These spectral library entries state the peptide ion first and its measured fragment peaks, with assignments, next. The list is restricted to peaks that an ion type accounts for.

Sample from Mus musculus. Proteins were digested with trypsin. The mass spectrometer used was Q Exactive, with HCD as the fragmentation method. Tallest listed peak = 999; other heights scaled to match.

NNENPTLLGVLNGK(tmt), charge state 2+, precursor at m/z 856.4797
171.112: 95 internal-LG
181.097: 188 internal-PT-H2O
199.107: 113 internal-PT
212.066: 255 b(2)-NH3
212.102: 75 internal-NP
226.082: 69 internal-NE-H2O
229.093: 519 b(2)
230.170: 542 intact tag
244.092: 125 internal-NE
294.181: 148 internal-PTL-H2O
312.191: 136 internal-PTL
341.109: 195 b(3)-NH3
358.135: 342 b(3)
376.275: 253 y(1)
433.296: 466 y(2)
455.151: 113 b(4)-NH3
472.178: 76 b(4)
547.339: 508 y(3)
660.423: 637 y(4)
759.491: 187 y(5)
799.484: 88 y(6)-NH3
816.512: 999 y(6)
929.596: 502 y(7)
1042.680: 162 y(8)
1240.780: 288 y(10)
P(correct): 99%

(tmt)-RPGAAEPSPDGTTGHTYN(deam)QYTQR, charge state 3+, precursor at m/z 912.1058
110.072: 599 immonium H
167.093: 99 internal-GH-CO
175.119: 237 y(1)
195.088: 121 internal-GH
239.114: 101 internal-HT
303.177: 75 y(2)
386.271: 232 b(1)
404.225: 91 y(3)
406.235: 147 b(6)^2
454.760: 119 b(7)^2
498.277: 121 b(8)^2
567.288: 102 y(4)
604.317: 351 b(10)^2
678.321: 85 y(5)-NH3
695.347: 999 y(5)
783.466: 136 a(6)
794.434: 156 b(6)-NH3
810.374: 342 y(6)
811.461: 289 b(6)
967.552: 195 a(8)
973.438: 296 y(7)
995.547: 147 b(8)
1074.485: 350 y(8)
1207.626: 257 b(10)
1211.549: 91 y(9)
1268.564: 91 y(10)
1369.608: 75 y(11)
1523.765: 98 b(14)
1527.675: 105 y(13)
P(correct): 98%